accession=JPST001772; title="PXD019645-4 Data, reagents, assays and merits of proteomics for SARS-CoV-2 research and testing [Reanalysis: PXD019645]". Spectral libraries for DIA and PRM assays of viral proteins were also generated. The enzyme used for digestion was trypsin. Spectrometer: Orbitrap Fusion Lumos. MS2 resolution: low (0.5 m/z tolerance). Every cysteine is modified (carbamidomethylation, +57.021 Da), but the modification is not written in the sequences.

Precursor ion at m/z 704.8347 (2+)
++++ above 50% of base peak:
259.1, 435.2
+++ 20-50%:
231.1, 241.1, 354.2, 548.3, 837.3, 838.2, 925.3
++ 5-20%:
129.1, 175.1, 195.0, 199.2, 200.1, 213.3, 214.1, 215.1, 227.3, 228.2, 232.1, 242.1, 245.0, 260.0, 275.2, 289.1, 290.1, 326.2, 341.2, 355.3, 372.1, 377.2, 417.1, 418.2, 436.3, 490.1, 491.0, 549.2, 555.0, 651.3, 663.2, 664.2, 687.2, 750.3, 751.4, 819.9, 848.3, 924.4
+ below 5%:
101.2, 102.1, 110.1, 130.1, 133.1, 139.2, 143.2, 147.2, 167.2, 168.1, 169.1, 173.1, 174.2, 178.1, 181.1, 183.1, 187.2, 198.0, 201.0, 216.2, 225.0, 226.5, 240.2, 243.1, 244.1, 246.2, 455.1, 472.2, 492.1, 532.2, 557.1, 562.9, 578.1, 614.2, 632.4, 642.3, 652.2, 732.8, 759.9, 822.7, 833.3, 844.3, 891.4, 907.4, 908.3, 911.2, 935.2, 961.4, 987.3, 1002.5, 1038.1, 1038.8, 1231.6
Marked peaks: 147.2 [y1+] | 275.2 [y2+] | 435.2 [y3+] | 548.3 [y4+] | 663.2 [y5+] | 750.3 [y6+] | 837.3 [y7+] | 924.4 [y8+] | 259.1 [b2+] | 372.1 [b3+] | 129.1 [y1-H2O+] | 417.1 [y3-H2O+] | 418.2 [y3-NH3+] | 907.4 [y8-NH3+] | 241.1 [b2-H2O+] | 354.2 [b3-H2O+] | 102.1 [a1+] | 231.1 [a2+] | 436.3 [y3+ iso1] | 908.3 [y8-NH3+ iso1]
Proposed peptide: EEILSSSDICQK (confidence 0.99)
Elemental formula: C57H97N15O24S
Monoisotopic mass: 1407.6552 Da
Matched intensity: 49%
Backbone bonds with an ion: 10 of 11
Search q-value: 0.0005
Order taken from the database: none